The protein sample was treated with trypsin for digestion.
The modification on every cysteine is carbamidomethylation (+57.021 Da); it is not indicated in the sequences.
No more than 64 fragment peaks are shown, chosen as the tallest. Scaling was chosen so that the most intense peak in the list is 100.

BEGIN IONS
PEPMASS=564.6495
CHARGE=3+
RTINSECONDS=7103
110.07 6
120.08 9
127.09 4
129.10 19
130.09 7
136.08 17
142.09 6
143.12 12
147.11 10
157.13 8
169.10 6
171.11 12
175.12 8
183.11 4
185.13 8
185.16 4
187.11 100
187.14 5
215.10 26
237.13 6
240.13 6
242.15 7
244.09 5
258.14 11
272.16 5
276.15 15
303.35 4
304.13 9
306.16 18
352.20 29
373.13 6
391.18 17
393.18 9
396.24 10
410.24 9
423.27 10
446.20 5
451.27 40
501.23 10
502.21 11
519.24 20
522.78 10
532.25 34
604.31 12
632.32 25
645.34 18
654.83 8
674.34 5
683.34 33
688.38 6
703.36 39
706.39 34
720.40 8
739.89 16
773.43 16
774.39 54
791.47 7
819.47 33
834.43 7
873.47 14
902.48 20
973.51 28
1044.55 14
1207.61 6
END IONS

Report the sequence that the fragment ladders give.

Precursor m/z 564.6495 at 3+ works out to 1690.927 Da neutral mass.

The y series is read from the C-terminus and starts from water plus a proton (19.018):
y1 147.11: +128.09 = K
y2 276.15: +129.04 = E
y3 391.18: +115.03 = D
y4 519.24: +128.06 = Q
y5 632.32: +113.08 = L/I
y6 703.36: +71.04 = A
y7 774.39: +71.03 = A
y8 873.47: +99.08 = V
Beyond the last y ion, up to the whole peptide (MH+): 818.46 = a gap that this step does not resolve

b series | from N-terminus | start H+ (1.007):
b ion 352.20: +351.19 = a gap that this step does not resolve
b ion 451.27: +99.07 = V
b ion 706.39: +255.12 = a gap that this step does not resolve
b ion 819.47: +113.08 = L/I

These steps get as far as {351.19}V{255.12}LVAALQDEK, leaving the gaps open. I and L are not distinguished.

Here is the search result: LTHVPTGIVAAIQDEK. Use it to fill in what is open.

LTH accounts for the 351.19 gap (calc. 351.191).
PTG accounts for the 255.12 gap (calc. 255.122).
The peptide's calculated mass is 1690.925 Da.

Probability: 99%
Assigned peaks: 110.07 -> H immonium, 129.10 -> y(1)-H2O, 130.09 -> y(1)-NH3, 143.12 -> internal GI-CO, 147.11 -> y(1), 157.13 -> internal AI-CO, 171.11 -> internal GI, 185.13 -> internal AI, 187.14 -> a(2), 237.13 -> internal HV, 242.15 -> internal IQ, 244.09 -> internal QD, 258.14 -> y(2)-H2O, 272.16 -> internal TGI, 276.15 -> y(2), 352.20 -> b(3), 373.13 -> internal QDE, 391.18 -> y(3), 410.24 -> b(8)^2, 423.27 -> a(4), 451.27 -> b(4), 501.23 -> y(4)-H2O, 502.21 -> y(4)-NH3, 519.24 -> y(4), 632.32 -> y(5), 688.38 -> b(7)-H2O, 703.36 -> y(6), 706.39 -> b(7), 774.39 -> y(7), 791.47 -> a(8), 819.47 -> b(8), 873.47 -> y(8)